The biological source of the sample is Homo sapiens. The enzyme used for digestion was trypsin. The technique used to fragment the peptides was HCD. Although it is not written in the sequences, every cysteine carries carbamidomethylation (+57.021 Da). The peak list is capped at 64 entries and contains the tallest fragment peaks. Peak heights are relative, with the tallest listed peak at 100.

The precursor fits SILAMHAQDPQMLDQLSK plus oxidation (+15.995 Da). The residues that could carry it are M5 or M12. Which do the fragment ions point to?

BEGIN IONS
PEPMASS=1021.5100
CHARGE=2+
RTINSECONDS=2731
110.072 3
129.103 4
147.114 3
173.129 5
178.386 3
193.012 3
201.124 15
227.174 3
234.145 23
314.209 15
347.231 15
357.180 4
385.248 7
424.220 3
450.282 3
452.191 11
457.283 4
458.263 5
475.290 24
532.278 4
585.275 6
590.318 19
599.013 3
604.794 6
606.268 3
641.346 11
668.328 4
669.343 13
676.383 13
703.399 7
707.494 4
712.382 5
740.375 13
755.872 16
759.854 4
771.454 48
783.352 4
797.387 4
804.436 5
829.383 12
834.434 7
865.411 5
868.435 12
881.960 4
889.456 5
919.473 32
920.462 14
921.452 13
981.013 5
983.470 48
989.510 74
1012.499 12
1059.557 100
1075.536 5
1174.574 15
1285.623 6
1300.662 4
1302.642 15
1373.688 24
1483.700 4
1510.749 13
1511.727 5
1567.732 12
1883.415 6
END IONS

Ion evidence (b9 at 983.470, y9 at 1059.557 and y12 at 1373.688) fits M5, not M12. Modification site M5, peptide SILAM[Oxidation]HAQDPQMLDQLSK.

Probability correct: 0.99
Fragment assignments: 147.114 (y1); 234.145 (y2); 347.231 (y3); 475.290 (y4); 590.318 (y5); 703.399 (y6); 834.434 (y7); 1059.557 (y9); 1174.574 (y10); 1302.642 (y11); 1373.688 (y12); 1510.749 (y13); 755.872 (y13++); 829.383 (y14++); 921.452 (y16++); 201.124 (b2); 314.209 (b3); 385.248 (b4); 532.278 (b5); 669.343 (b6); 740.375 (b7); 868.435 (b8); 983.470 (b9); 604.794 (b11++); 1567.732 (b14); 129.103 (y1-H2O); 457.283 (y4-H2O); 458.263 (y4-NH3); 1285.623 (y11-NH3); 797.387 (y14-CH4SO++); 889.456 (y16-CH4SO++); 676.383 (b7-CH4SO); 804.436 (b8-CH4SO); 919.473 (b9-CH4SO); 173.129 (a2); 641.346 (a6); 712.382 (a7); 989.510 (prec-CH4SO++); 1012.499 (prec-H2O++); 227.174 (int. IL); 357.180 (int. LDQ); 452.191 (int. HAQD); 585.275 (int. PQMLD); 110.072 (imm. H)